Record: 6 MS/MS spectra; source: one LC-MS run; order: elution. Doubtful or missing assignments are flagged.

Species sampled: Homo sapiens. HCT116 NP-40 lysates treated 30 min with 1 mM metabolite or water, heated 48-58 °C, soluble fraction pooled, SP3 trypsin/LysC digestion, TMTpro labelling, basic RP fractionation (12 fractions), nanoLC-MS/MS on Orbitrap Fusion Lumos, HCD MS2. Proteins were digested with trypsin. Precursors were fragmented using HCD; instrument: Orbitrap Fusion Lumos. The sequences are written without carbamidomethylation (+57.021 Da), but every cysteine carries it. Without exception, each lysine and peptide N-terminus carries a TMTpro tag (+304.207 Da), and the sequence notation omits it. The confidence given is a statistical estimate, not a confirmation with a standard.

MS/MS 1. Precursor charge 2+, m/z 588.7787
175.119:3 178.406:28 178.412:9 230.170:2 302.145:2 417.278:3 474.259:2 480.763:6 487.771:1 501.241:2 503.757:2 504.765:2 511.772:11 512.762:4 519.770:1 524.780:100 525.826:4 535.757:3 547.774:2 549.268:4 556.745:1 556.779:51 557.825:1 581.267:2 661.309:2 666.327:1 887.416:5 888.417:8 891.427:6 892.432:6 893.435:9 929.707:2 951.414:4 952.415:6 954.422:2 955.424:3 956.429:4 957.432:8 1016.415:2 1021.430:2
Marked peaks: no ion series assigned
Leading candidate: no peptide assigned

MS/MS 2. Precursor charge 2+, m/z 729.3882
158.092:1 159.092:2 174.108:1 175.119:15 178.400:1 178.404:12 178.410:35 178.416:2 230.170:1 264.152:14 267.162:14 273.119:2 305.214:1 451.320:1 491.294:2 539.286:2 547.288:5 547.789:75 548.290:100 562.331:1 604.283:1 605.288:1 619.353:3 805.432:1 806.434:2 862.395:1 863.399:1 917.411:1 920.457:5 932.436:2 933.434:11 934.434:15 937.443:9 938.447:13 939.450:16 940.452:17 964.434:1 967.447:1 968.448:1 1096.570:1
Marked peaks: no ion series assigned
Leading candidate: none found

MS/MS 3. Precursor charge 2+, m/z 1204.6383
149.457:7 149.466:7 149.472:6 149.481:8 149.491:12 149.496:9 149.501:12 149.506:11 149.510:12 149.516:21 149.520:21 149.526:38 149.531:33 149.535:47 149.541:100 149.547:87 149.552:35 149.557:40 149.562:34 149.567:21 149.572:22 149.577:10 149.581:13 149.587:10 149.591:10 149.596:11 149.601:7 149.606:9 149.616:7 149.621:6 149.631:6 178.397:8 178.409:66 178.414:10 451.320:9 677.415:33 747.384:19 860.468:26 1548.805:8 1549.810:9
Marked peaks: no ion series assigned
Leading candidate: no reliable match

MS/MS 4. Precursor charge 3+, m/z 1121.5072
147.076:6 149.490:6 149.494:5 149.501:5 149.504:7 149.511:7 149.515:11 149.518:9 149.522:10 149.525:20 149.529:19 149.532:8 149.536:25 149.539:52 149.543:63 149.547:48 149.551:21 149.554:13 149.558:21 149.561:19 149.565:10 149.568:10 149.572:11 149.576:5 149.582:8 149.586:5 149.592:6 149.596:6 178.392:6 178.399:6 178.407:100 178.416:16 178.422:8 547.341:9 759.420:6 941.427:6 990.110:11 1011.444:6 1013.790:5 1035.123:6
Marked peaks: 147.076 is y1 | 547.341 is b2 | 759.420 is b4
Leading candidate: IEPDM[+15.9949]M[+15.9949]GVEHGFETASHEGEAGPSAEALQ (weak)

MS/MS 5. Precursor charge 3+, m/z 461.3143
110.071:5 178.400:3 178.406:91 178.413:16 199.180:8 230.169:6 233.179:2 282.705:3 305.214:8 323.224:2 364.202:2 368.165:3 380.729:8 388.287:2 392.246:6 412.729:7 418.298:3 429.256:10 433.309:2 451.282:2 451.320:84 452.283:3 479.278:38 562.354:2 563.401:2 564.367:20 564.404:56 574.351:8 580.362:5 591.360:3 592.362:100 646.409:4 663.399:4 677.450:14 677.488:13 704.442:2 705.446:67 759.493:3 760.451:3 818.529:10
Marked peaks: no ion series assigned
Leading candidate: unknown

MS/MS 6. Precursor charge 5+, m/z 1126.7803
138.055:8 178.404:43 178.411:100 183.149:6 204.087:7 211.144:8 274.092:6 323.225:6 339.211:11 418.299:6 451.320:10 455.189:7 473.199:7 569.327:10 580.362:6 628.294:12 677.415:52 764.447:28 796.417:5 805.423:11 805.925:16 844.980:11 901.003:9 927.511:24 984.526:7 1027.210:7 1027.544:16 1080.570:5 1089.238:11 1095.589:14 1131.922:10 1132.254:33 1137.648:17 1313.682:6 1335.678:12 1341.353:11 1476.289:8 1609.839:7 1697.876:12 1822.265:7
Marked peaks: no ion series assigned
Leading candidate: no peptide assigned